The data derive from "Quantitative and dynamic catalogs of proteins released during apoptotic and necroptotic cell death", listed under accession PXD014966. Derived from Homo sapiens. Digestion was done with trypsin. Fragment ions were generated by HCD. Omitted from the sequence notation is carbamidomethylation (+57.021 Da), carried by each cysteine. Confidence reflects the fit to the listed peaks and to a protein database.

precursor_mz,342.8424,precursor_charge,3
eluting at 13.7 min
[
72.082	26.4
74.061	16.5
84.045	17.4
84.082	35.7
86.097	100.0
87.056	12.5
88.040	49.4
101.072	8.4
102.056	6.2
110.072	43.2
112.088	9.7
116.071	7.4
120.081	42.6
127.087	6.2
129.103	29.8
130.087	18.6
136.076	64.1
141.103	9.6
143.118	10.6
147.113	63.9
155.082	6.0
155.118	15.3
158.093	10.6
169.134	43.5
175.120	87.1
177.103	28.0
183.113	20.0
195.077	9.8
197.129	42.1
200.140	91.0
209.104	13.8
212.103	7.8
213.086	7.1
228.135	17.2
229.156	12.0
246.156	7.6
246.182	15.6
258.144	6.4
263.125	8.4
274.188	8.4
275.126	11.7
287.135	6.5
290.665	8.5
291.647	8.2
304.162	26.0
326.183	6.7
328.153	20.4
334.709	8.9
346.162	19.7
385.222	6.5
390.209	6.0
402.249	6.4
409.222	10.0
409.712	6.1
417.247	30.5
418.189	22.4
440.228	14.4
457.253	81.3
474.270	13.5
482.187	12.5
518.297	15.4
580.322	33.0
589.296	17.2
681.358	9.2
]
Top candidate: AHHYTIER (very high)
Explained intensity: 35%
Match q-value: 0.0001
Taxon: Homo sapiens
Identified fragments:
  74.061 immonium T
  84.045 immonium E-H2O
  86.097 immonium L/I
  102.056 immonium E
  110.072 immonium H
  112.088 immonium R-NH3
  136.076 immonium Y
  158.093 y1-NH3+
  175.120 y1+
  209.104 b2+
  287.135 y2-NH3+
  304.162 y2+
  328.153 b3-H2O+
  346.162 b3+
  409.712 y6++
  417.247 y3+
  518.297 y4+
  681.358 y5+